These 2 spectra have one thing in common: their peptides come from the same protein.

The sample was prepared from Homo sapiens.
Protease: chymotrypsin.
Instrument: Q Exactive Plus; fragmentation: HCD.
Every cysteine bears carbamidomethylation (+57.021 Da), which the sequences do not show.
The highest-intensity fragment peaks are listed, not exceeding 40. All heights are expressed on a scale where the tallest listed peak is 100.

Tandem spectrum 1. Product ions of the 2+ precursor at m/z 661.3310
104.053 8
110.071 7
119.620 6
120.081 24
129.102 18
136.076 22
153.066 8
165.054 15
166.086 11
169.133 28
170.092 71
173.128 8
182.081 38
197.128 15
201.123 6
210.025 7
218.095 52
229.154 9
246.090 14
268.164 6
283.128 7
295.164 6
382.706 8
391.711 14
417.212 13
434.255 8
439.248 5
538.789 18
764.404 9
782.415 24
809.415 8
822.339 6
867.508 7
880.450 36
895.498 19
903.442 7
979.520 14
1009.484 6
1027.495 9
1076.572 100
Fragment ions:
y1 +Y	182.08
y2 +I	295.16
y7	809.42
y8 +A	880.45
y9 +V	979.52
y10 +P	1076.57
y10 2+	538.79
b2 +NM	246.09
b10	1027.50
b10-H2O	1009.48
a2	218.10
internal PV-CO	169.13
internal SI-CO	173.13
internal PV	197.13
internal SI	201.12
internal PVA	268.16
Imm-M	104.05
Imm-Y	136.08
Peptide call: NMPVAAREASIY
Confidence in the match: 99%
Alternatives: n/a

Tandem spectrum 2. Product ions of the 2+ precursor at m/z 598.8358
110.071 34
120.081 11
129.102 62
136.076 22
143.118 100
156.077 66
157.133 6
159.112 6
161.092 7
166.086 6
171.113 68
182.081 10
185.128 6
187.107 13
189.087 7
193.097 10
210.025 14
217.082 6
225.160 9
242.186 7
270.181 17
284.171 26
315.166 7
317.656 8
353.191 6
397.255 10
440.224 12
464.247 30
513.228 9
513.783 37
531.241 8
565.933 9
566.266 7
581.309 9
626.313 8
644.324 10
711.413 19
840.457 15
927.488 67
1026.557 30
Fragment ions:
y1 +H	156.08
y2 +K	284.17
y3 +I	397.26
y6 +NSL	711.41
y7 +E	840.46
y8 +S	927.49
y8 2+	464.25
y9 +V	1026.56
y9 2+	513.78
b2 +GI	171.11
b3 +V	270.18
a2	143.12
a3	242.19
internal VS-CO	159.11
internal VS	187.11
internal SE-CO	189.09
internal SE	217.08
internal NSL	315.17
Imm-H	110.07
Peptide call: GIVSENSLIKH
Confidence in the match: 99%
Alternatives: n/a

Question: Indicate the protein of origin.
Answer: V-type proton ATPase catalytic subunit A (ATP6V1A, P38606).

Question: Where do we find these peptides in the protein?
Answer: GIVSENSLIKH (154-164), NMPVAAREASIY (317-328).

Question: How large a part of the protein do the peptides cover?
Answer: Coverage: 23 of 617 residues, 4%.